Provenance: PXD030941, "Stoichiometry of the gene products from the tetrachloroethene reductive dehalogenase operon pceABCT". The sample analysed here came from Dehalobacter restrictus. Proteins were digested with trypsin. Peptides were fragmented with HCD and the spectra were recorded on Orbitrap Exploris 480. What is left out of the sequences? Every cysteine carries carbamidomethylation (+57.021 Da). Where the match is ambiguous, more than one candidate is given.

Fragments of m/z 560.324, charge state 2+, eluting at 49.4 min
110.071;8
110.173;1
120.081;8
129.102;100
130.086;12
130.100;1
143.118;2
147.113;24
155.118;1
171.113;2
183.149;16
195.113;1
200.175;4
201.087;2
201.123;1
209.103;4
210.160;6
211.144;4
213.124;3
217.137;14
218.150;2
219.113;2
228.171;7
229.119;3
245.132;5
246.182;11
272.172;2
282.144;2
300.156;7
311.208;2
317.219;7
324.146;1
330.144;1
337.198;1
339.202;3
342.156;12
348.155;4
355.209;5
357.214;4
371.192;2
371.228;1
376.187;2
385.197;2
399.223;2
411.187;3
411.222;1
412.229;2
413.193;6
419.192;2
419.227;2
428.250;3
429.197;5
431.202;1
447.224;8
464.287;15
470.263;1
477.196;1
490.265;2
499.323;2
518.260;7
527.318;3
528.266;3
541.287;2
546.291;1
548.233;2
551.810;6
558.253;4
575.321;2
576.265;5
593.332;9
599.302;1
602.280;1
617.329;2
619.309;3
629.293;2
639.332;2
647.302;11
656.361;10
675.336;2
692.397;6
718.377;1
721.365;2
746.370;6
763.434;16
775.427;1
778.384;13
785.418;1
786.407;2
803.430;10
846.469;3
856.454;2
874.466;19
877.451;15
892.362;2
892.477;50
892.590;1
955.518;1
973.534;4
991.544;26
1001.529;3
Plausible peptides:
* KVEAVEFAVK (0.99)
Mods: none; Calculated mass: 1118.6336 Da; Backbone bonds with an ion: 9 of 9; Species: Dehalobacter restrictus; Measured neutral mass: 1118.633 Da
Ions assigned: y1 147.113, y2 246.182, y3 317.219, y4 464.287, y5 593.332, y6 692.397, y7 763.434, y8 892.477, y9 991.544, b2 228.171, b3 357.214, b4 428.250, b5 527.318, b6 656.361, b7 803.430, b8 874.466, b9 973.534, y1-H2O 129.102, y1-NH3 130.086, y5-H2O 575.321, b2-H2O 210.160, b2-NH3 211.144, b3-H2O 339.202, b4-NH3 411.222, b6-NH3 639.332, b7-H2O 785.418, b7-NH3 786.407, b8-H2O 856.454, b9-H2O 955.518, a2 200.175, a5 499.323, a8 846.469, precursor-NH3++ 551.810, internal AV-CO 143.118, internal AV 171.113, internal EA 201.087, internal VE-CO 201.123, internal FA 219.113, internal VE 229.119, internal VEA-H2O 282.144, internal VEA 300.156, internal EFA-H2O 330.144, internal EFA 348.155, internal VEF 376.187, internal VEAV 399.223, internal EAVE 429.197, internal AVEF 447.224, imm. F 120.081